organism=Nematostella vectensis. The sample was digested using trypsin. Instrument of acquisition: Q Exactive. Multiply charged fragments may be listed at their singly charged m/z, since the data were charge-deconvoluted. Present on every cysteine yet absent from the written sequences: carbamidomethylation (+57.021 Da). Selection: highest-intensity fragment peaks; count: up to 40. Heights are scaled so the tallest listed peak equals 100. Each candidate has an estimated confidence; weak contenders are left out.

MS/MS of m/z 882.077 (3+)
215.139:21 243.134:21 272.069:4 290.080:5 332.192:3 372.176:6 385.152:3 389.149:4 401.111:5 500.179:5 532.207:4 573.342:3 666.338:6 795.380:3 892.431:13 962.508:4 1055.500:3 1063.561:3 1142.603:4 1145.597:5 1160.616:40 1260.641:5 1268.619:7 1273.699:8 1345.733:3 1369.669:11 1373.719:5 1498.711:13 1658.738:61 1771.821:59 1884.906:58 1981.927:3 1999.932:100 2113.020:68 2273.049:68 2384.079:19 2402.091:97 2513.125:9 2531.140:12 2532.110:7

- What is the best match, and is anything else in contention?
  LEECLDLLCETGRYPEAAFMAR [99%]

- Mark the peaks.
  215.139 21 a2
243.134 21 b2
272.069 4 EC-H2O internal
290.080 5 EC internal
332.192 3 ?
372.176 6 b3
385.152 3 ?
389.149 4 CLD internal
401.111 5 ?
500.179 5 ?
532.207 4 b4
573.342 3 ?
666.338 6 y6
795.380 3 y7
892.431 13 y8
962.508 4 ?
1055.500 3 y9
1063.561 3 ?
1142.603 4 ?
1145.597 5 ?
1160.616 40 ?
1260.641 5 ?
1268.619 7 y11
1273.699 8 ?
1345.733 3 ?
1369.669 11 y12
1373.719 5 ?
1498.711 13 y13
1658.738 61 y14
1771.821 59 y15
1884.906 58 y16
1981.927 3 y17-H2O
1999.932 100 y17
2113.020 68 y18
2273.049 68 y19
2384.079 19 y20-H2O
2402.091 97 y20
2513.125 9 y21-H2O
2531.140 12 y21
2532.110 7 ?

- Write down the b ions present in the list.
  b2, b3 and b4.